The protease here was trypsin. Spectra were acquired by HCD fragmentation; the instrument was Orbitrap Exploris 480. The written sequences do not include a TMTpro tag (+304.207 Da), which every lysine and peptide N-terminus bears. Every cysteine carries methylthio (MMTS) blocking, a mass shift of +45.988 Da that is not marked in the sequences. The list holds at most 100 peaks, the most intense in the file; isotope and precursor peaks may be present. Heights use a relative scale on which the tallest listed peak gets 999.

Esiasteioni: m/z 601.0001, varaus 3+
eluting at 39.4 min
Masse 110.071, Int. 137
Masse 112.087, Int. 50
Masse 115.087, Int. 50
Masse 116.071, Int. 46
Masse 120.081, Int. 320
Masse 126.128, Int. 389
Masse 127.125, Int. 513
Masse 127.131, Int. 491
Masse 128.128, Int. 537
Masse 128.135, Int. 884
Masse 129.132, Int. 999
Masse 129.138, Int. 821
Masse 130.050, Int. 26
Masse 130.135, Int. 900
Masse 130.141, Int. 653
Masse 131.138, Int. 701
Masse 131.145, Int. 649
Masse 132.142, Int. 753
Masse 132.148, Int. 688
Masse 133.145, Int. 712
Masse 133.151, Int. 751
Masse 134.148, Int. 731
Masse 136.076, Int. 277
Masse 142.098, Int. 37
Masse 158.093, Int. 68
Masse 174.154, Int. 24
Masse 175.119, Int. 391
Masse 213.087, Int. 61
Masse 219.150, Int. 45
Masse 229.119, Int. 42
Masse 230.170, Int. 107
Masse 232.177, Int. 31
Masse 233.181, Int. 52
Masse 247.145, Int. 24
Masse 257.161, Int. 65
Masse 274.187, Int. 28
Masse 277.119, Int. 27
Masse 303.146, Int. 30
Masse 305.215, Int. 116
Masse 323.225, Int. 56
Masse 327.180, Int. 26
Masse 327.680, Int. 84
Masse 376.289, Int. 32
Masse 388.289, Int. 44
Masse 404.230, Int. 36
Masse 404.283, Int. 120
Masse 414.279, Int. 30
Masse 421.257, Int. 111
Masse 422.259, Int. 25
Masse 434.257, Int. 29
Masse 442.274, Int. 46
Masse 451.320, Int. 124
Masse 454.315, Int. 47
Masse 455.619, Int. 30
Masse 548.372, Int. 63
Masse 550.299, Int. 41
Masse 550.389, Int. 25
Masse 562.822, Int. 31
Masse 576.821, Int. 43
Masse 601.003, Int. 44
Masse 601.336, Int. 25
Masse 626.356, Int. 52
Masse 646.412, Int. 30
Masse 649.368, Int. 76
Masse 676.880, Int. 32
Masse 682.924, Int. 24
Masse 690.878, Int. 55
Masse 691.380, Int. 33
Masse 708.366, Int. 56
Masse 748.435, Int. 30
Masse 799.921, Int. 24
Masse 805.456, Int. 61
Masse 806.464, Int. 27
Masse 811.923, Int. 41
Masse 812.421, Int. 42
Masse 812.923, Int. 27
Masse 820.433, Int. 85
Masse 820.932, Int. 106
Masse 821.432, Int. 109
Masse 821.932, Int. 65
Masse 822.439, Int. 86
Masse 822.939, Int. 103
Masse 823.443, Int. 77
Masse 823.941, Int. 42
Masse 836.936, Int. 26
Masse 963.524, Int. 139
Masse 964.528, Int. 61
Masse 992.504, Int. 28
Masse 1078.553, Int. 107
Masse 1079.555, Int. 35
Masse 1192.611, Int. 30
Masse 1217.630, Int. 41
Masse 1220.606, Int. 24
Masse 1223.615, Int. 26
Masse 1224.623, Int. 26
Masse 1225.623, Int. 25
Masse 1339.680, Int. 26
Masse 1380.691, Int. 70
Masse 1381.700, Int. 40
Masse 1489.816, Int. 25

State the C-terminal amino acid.
Arginine [R].

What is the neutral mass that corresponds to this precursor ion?
1799.978 Da; that is (m/z − 1.00728) times 3.

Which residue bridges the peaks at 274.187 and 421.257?
The difference is 147.070, which corresponds to phenylalanine (F), residue mass 147.068.

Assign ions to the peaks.
y1: 175.119
y2: 274.187
y3: 421.257
y4: 550.299
y5: 649.368
y6: 748.435
y7: 805.456
y9: 963.524
y10: 1078.553
b1: 404.283
b8^2: 576.821
b9^2: 626.356
b10^2: 690.878
y1-17: 158.093
y2-17: 257.161
y3-17: 404.230
y11-17: 1217.630
y12-17: 1380.691
a1: 376.289
p^3: 601.003
int FV-28: 219.150
int VE: 229.119
int FV: 247.145
int EF: 277.119
imm(R-17): 112.087
imm(F): 120.081
imm(Y): 136.076
whole tag: 305.215
tag reporter: 126.128
tag reporter: 127.125
tag reporter: 127.131
tag reporter: 128.128
tag reporter: 128.135
tag reporter: 129.132
tag reporter: 129.138
tag reporter: 130.135
tag reporter: 130.141
tag reporter: 131.138
tag reporter: 131.145
tag reporter: 132.142
tag reporter: 132.148
tag reporter: 133.145
tag reporter: 133.151
tag reporter: 134.148
y3+i: 422.259
p^3+i: 601.336
b10^2+i: 691.380
y7+i: 806.464
y9+i: 964.528
y10+i: 1079.555
y12-17+i: 1381.700

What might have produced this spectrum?
VYRDGTGVVEFVR
Probability: 0.99
Next best: none found

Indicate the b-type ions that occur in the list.
b1, b8, b9 and b10.